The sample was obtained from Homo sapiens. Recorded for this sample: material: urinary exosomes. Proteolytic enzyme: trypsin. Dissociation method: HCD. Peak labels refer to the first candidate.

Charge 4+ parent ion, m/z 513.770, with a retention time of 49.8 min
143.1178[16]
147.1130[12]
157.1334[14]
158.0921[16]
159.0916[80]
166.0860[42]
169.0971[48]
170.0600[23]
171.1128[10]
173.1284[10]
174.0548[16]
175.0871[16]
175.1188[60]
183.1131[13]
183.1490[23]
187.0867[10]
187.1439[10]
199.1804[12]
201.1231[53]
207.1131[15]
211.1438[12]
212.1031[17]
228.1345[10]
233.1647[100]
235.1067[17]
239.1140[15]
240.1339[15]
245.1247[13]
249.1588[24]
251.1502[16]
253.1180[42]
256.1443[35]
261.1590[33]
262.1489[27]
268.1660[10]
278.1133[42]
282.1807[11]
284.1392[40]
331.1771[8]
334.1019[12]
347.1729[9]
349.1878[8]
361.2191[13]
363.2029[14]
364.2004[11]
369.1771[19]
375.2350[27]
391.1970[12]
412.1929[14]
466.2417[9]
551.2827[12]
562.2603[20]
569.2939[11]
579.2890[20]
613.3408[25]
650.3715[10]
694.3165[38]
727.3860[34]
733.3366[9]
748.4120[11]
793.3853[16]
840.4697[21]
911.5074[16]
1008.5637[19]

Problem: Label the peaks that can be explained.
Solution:
y1	175.1188
y2	262.1489
y3	375.2350
y5	613.3408
y6	727.3860
y6^2	364.2004
y7	840.4697
y8	911.5074
y9	1008.5637
b3	278.1133
b4	391.1970
y1-NH3	158.0921
y2-NH3	245.1247
a4	363.2029
internal PAL	282.1807
internal LNTH	466.2417
imm W	159.0916

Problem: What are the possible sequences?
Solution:
- GGYILPWQEPALNTHLSR (99%)

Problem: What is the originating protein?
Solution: Maltase-glucoamylase (MGAM, O43451), residues 1713 to 1730.

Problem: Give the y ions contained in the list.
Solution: y1, y2, y3, y5, y6, y7, y8 and y9.